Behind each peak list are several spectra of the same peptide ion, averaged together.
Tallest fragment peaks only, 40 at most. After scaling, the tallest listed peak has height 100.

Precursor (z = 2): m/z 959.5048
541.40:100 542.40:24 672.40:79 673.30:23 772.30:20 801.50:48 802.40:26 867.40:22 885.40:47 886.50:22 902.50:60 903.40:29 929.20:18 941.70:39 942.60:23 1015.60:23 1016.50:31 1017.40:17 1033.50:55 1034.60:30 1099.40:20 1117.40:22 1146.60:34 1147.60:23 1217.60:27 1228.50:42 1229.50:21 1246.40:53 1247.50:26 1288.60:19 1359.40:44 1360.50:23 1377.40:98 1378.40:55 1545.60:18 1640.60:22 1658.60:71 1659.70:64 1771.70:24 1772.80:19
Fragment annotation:
ion	m/z
y5	541.40
y6 +M	672.40
y7 +E	801.50
y8 +T	902.50
y9 +M	1033.50
y10 +L	1146.60
y11 +A	1217.60
y12 +A	1288.60
y13 +A	1359.40
b9	772.30
b10 +L	885.40
b11 +M	1016.50
b12 +T	1117.40
b13 +E	1246.40
b14 +M	1377.40
b16 +PA	1545.60
b17 +I	1658.60
b18 +I	1771.70
y9-H2O	1015.60
b10-H2O	867.40
b12-H2O	1099.40
b13-H2O	1228.50
b17-H2O	1640.60
y5 isotope	542.40
y7 isotope	802.40
b10 isotope	886.50
y8 isotope	903.40
b11 isotope	1017.40
y9 isotope	1034.60
y10 isotope	1147.60
b13-H2O isotope	1229.50
b13 isotope	1247.50
y13 isotope	1360.50
b14 isotope	1378.40
b17 isotope	1659.70
b18 isotope	1772.80
Proposed peptide: ITDAASAAALMTEMPAIIK
Match confidence: 99%
Theoretical neutral mass: 1916.9951 Da
Cleavages seen: 12 of 18
Organism: Escherichia coli
Order not shown by the fragments: I1-S6, P15-A16

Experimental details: Taxon: Escherichia coli. These are CID spectra. Fragments were measured at unit resolution, so match them within 0.5 m/z.